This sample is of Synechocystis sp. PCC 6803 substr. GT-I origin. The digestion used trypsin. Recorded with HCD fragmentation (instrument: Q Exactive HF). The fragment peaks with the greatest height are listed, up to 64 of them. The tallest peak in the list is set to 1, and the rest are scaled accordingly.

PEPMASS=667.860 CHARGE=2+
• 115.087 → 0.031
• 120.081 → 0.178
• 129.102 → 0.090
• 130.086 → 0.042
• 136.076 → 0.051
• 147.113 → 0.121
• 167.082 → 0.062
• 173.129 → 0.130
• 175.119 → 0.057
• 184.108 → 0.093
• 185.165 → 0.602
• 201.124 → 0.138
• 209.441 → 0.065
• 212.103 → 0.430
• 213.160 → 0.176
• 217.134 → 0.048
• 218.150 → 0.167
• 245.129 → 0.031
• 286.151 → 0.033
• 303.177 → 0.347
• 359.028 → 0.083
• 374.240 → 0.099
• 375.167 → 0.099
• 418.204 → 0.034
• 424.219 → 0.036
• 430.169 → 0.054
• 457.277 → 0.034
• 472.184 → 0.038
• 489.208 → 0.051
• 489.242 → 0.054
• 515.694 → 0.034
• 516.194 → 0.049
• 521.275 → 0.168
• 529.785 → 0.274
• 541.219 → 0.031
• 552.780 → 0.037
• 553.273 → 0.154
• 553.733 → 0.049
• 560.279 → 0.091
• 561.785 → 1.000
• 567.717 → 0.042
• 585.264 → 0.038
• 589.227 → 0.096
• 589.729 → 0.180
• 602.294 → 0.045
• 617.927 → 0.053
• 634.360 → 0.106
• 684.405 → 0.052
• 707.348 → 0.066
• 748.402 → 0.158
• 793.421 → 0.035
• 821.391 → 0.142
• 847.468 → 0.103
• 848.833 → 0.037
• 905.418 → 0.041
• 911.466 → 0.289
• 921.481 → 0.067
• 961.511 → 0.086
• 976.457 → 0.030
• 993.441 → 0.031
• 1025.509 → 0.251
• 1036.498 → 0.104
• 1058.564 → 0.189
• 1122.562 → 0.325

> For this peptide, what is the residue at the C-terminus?
K, that is, lysine.

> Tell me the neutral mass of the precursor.
1333.705 Da; that is (m/z − 1.00728) times 2.

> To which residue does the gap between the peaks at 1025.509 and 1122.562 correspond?
For a gap of 97.053, the match is proline (P), with residue mass 97.053.

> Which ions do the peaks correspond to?
y1-H2O = 129.102; y1-NH3 = 130.086; imm. Y = 136.076; y1 = 147.113; internal PN-CO = 184.108; a2 = 185.165; y2-NH3 = 201.124; internal PN = 212.103; b2 = 213.160; y2 = 218.150; y4 = 374.240; internal PNY = 375.167; y5-CH4SO = 457.277; internal PNYN = 489.208; y5 = 521.275; y10-CH4SO²⁺ = 529.785; y10-NH3²⁺ = 553.273; y10²⁺ = 561.785; internal PNYNL = 602.294; y6 = 634.360; y7-CH4SO = 684.405; y7 = 748.402; y8-CH4SO = 847.468; y8 = 911.466; y9-CH4SO = 961.511; y9 = 1025.509; y10-CH4SO = 1058.564; y10 = 1122.562

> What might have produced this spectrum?
- VIPNYNLM(+15.99)GVAK (0.99)

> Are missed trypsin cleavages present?
Missed sites: 0.

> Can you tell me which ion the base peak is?
m/z 561.785: y10²⁺, the last 10 residues (PNYNLMGVAK), charge 2+.

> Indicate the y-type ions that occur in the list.
y1, y2, y4, y5, y6, y7, y8, y9 and y10.